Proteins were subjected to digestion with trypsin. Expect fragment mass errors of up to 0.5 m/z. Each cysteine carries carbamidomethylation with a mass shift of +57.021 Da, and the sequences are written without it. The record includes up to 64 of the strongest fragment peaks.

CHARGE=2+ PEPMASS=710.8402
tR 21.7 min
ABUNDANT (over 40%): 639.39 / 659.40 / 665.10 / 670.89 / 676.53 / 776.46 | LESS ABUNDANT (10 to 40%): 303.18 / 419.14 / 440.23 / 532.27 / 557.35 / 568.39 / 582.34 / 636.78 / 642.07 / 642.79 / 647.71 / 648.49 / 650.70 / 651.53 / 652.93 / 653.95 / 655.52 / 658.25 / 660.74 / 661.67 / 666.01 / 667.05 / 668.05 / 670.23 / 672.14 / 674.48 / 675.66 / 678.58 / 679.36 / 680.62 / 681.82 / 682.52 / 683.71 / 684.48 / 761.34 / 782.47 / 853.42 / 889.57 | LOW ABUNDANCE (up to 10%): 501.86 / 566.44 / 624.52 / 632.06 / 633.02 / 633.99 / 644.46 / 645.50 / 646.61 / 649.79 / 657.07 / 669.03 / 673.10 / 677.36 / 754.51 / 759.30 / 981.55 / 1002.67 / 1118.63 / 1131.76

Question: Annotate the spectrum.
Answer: y2 = 303.18; y3 = 440.23; y4 = 568.39; y5 = 639.39; y6 = 776.46; y7 = 889.57; y8 = 1002.67; y8++ = 501.86; y9 = 1131.76; y9++ = 566.44; b3 = 419.14; b4 = 532.27; b6 = 782.47; b7 = 853.42; b8 = 981.55; b9 = 1118.63

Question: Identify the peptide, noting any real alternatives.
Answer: CEELLHAQHQR
Conf.: near certain, 99%

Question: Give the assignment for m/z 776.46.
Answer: The ion observed at m/z 776.46 is y6. It represents the last 6 residues (HAQHQR), charge 1+.